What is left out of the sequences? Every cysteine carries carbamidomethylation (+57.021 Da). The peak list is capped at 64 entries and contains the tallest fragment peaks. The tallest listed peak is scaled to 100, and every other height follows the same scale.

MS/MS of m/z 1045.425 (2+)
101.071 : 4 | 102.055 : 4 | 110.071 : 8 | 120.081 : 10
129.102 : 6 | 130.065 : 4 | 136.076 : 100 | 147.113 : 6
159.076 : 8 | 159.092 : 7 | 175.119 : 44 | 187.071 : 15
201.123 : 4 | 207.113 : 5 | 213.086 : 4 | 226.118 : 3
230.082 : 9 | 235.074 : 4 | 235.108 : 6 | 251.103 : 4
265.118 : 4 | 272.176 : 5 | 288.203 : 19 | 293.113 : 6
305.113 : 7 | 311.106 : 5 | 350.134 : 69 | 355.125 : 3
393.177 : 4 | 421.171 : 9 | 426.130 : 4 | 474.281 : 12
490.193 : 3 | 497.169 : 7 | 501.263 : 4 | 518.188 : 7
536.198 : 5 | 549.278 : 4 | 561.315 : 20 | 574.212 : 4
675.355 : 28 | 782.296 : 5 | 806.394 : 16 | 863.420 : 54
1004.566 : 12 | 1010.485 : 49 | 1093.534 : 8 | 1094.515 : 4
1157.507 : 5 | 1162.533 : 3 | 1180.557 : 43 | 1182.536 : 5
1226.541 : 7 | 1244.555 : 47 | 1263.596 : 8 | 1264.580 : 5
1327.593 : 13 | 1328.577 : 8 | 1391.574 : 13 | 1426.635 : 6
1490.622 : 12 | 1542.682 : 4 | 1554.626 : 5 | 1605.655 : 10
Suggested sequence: GEYADYM[+15.9949]SM[+15.9949]FGMNSWIR
ID confidence: very strong, 99%
Modifications: oxidation on M7 and oxidation on M9
Elemental formula: C91H128N22O29S3
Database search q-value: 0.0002
Organism: Danio rerio
Order not fixed by the main ion series: G1-E2, S8-M9
Ion assignments: 175.119 [y1] | 288.203 [y2] | 474.281 [y3] | 561.315 [y4] | 675.355 [y5] | 806.394 [y6] | 863.420 [y7] | 1010.485 [y8] | 1244.555 [y10] | 1391.574 [y11] | 187.071 [b2] | 350.134 [b3] | 421.171 [b4] | 536.198 [b5] | 1180.557 [y10-CH4SO] | 1226.541 [y10-H2O] | 1327.593 [y11-CH4SO] | 518.188 [b5-H2O] | 782.296 [b7-CH4SO] | 159.076 [a2] | 393.177 [a4] | 207.113 [int. YA-CO] | 235.074 [int. M[+15.9949]S] | 235.108 [int. YA] | 265.118 [int. EY-CO] | 293.113 [int. EY] | 311.106 [int. YM[+15.9949]] | 426.130 [int. DYM[+15.9949]] | 497.169 [int. ADYM[+15.9949]] | 102.055 [immonium E] | 120.081 [immonium F] | 136.076 [immonium Y] | 159.092 [immonium W]

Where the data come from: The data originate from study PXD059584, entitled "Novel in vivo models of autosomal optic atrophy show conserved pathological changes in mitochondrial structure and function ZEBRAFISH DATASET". The sample analysed here came from Danio rerio. Sample conditions: material: larval heads. The protease used was trypsin. The instrument used was Q Exactive. Processing: isotope clusters collapsed and converted to charge 1; other peaks left as measured.